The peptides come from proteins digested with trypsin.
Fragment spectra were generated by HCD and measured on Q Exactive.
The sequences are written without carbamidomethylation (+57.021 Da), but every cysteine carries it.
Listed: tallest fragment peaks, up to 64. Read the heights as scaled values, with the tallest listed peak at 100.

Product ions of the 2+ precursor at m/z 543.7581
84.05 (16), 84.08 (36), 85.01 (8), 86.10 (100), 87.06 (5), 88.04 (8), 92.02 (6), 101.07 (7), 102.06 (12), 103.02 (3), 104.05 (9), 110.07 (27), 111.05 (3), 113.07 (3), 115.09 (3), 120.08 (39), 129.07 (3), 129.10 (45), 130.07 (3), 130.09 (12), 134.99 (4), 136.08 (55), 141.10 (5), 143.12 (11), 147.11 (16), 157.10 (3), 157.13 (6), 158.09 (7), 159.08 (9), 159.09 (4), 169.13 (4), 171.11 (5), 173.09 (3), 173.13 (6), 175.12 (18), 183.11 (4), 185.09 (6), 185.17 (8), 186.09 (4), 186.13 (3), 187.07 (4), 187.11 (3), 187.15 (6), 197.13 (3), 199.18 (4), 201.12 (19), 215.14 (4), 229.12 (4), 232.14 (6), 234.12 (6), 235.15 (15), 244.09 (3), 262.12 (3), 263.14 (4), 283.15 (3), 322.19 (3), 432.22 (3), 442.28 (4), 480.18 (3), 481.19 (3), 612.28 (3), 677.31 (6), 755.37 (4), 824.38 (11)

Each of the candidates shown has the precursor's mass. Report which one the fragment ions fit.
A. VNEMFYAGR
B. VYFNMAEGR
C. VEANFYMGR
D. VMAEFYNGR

Final answer: B, VYFNMAEGR. How many b and y ions match? 2 for A, 6 for B, 3 for C and 2 for D.

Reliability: confident
What each peak is:
84.05: imm(E-H2O)
87.06: imm(N)
102.06: imm(E)
104.05: imm(M)
120.08: imm(F)
136.08: imm(Y)
158.09: y1-NH3
175.12: y1
232.14: y2
235.15: a2
263.14: b2
432.22: y4
677.31: y6
824.38: y7